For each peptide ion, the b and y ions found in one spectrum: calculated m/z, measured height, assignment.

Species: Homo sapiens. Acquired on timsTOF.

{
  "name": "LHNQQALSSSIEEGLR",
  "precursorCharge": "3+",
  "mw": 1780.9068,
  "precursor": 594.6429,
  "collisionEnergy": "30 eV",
  "masses": [251.1503, 345.2245, 346.6774, 365.1932, 403.2194, 446.7354, 474.2671, 489.2485, 493.2518, 581.3091, 603.3097, 621.3104, 692.3475, 716.3937, 803.4258, 804.4048, 805.4315, 890.4578, 892.4636, 977.4898, 979.4955, 1066.5276, 1090.5739],
  "heights": [27, 23, 45, 31, 35, 33, 42, 13, 13, 13, 100, 36, 28, 19, 11, 19, 20, 23, 15, 31, 11, 6, 15],
  "ann": ["b2", "y3", "b6(2+)", "b3", "b7(2+)", "b8(2+)", "y4", "y9(2+)", "b4", "y11(2+)", "y5", "b5", "b6", "y6", "y7", "b15(2+)", "b7", "y8", "b8", "y9", "b9", "b10", "y10"]
}

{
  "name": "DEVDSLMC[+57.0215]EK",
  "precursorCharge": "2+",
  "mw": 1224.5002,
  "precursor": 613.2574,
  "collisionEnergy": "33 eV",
  "masses": [245.0768, 344.1452, 436.1860, 459.1722, 546.2042, 567.2265, 680.3106, 767.3427, 790.3287, 882.3696, 981.4380],
  "heights": [52, 58, 63, 37, 40, 73, 56, 62, 41, 100, 65],
  "ann": ["b2", "b3", "y3", "b4", "b5", "y4", "y5", "y6", "b7", "y7", "y8"]
}

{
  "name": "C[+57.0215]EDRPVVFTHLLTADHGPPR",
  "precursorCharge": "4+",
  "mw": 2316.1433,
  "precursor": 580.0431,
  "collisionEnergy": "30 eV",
  "masses": [369.2245, 379.1685, 426.2459, 482.2540, 538.7960, 552.7607, 561.2086, 563.3049, 607.3254, 621.2902, 677.8323, 678.3318, 731.3835, 749.3689, 757.3298, 830.4519, 850.4166, 856.3982, 963.5007, 1003.4666, 1076.5847, 1104.5143],
  "heights": [63, 88, 92, 94, 89, 75, 53, 56, 83, 100, 70, 41, 28, 77, 34, 40, 10, 28, 60, 43, 43, 67],
  "ann": ["y3", "b6(2+)", "y4", "y9(2+)", "y10(2+)", "b9(2+)", "b4", "y5", "y11(2+)", "b10(2+)", "b11(2+)", "y6", "y13(2+)", "y7", "b6", "y15(2+)", "y8", "b7", "y9", "b8", "y10", "b9"]
}

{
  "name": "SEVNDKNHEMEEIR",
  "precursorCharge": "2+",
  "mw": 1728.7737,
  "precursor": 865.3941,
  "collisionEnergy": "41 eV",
  "masses": [288.2030, 316.1503, 417.2456, 546.2882, 677.3287, 943.4302, 1057.4731, 1300.5950, 1414.6379],
  "heights": [52, 84, 56, 55, 66, 100, 78, 65, 23],
  "ann": ["y2", "b3", "y3", "y4", "y5", "y7", "y8", "y10", "y11"]
}

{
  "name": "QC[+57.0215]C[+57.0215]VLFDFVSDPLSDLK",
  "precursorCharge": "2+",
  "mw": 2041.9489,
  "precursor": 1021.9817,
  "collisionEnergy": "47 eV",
  "masses": [260.1969, 289.0965, 449.1272, 462.2558, 548.1956, 575.3399, 661.2796, 672.3926, 808.3480, 874.4517, 923.3750, 973.5201, 1070.4434, 1235.6154, 1371.5708, 1382.6838],
  "heights": [49, 32, 49, 5, 29, 22, 20, 100, 37, 89, 28, 37, 41, 38, 25, 28],
  "ann": ["y2", "b2", "b3", "y4", "b4", "y5", "b5", "y6", "b6", "y8", "b7", "y9", "b8", "y11", "b11", "y12"]
}

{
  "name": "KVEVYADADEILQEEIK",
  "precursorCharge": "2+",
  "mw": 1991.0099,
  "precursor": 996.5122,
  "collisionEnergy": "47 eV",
  "masses": [456.2816, 518.2820, 646.3406, 805.4091, 1001.5513, 1116.5782, 1346.6838],
  "heights": [100, 69, 54, 24, 38, 45, 56],
  "ann": ["b4", "y4", "y5", "b7", "y8", "y9", "b12"]
}

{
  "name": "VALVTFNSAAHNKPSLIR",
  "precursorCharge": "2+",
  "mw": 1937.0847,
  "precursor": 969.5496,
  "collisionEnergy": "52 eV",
  "masses": [171.1128, 284.1969, 383.2653, 585.3719, 713.4669, 745.4243, 827.5098, 832.4564, 964.5687, 974.5306, 1035.6058, 1193.6749, 1225.6324, 1307.7179, 1353.7274, 1555.8340],
  "heights": [52, 100, 65, 66, 40, 55, 68, 41, 46, 76, 42, 8, 37, 32, 18, 29],
  "ann": ["b2", "b3", "b4", "y5", "y6", "b7", "y7", "b8", "y8", "b10", "y9", "y11", "b12", "y12", "b13", "y14"]
}

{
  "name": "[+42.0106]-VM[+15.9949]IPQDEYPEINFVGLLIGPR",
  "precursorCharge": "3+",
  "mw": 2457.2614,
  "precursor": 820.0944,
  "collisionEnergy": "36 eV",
  "masses": [272.1717, 329.1932, 412.7713, 442.2773, 555.3613, 599.8690, 668.4454, 712.9166, 725.4669, 824.5353, 971.6036, 1085.6466, 1198.7307],
  "heights": [84, 43, 53, 68, 50, 56, 51, 71, 68, 100, 52, 60, 16],
  "ann": ["y2", "y3", "y8(2+)", "y4", "y5", "y11(2+)", "y6", "y13(2+)", "y7", "y8", "y9", "y10", "y11"]
}

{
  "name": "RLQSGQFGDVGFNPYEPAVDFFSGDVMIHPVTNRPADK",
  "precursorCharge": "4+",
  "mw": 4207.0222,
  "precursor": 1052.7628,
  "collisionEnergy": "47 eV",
  "masses": [542.3045, 670.3631, 703.8442, 801.4213, 942.4753, 989.4799, 997.5425, 1088.5483, 1123.0571, 1145.5698, 1207.1021, 1406.6812],
  "heights": [86, 63, 48, 67, 60, 73, 26, 30, 88, 15, 100, 42],
  "ann": ["b5", "b6", "b13(2+)", "y7", "y17(2+)", "b9", "y9", "b10", "y20(2+)", "b11", "y22(2+)", "b13"]
}

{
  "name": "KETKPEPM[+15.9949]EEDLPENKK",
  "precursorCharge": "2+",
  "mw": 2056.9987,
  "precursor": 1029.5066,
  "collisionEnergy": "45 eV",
  "masses": [258.1448, 275.2078, 359.1925, 487.2875, 615.3461, 713.3828, 728.4301, 957.4710, 1330.5831],
  "heights": [70, 100, 81, 62, 24, 18, 46, 66, 7],
  "ann": ["b2", "y2", "b3", "b4", "y5", "b6", "y6", "b8", "b11"]
}

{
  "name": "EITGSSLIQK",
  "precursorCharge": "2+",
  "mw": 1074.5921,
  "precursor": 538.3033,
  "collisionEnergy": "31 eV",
  "masses": [275.1714, 388.2554, 401.2031, 501.3395, 588.3715, 675.4036, 688.3512, 732.4250, 833.4727],
  "heights": [6, 54, 36, 23, 39, 19, 21, 100, 64],
  "ann": ["y2", "y3", "b4", "y4", "y5", "y6", "b7", "y7", "y8"]
}

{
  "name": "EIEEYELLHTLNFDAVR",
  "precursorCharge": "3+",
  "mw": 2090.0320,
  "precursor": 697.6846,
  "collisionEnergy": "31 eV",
  "masses": [460.2514, 501.2191, 536.7803, 593.3224, 607.3198, 649.8644, 664.2825, 714.3857, 721.3628, 795.9174, 834.4468, 860.4387, 924.9600, 935.4945, 1072.5535],
  "heights": [31, 27, 32, 100, 13, 16, 13, 31, 35, 52, 33, 36, 89, 22, 7],
  "ann": ["y4", "b4", "y9(2+)", "y10(2+)", "y5", "y11(2+)", "b5", "y12(2+)", "y6", "y13(2+)", "y7", "y14(2+)", "y15(2+)", "y8", "y9"]
}

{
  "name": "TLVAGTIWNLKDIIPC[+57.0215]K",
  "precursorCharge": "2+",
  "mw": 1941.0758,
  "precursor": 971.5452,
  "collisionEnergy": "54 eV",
  "masses": [314.2074, 404.1962, 442.2660, 517.2803, 543.3137, 656.3978, 745.3913, 842.4771, 873.4863, 956.5200, 986.5703, 1100.6133, 1399.7766, 1425.8101, 1538.8940, 1628.8829],
  "heights": [40, 100, 18, 100, 8, 33, 39, 26, 49, 7, 7, 33, 26, 6, 11, 18],
  "ann": ["b3", "y3", "b5", "y4", "b6", "b7", "y6", "b8", "y7", "b9", "y8", "y9", "y11", "b13", "b14", "y14"]
}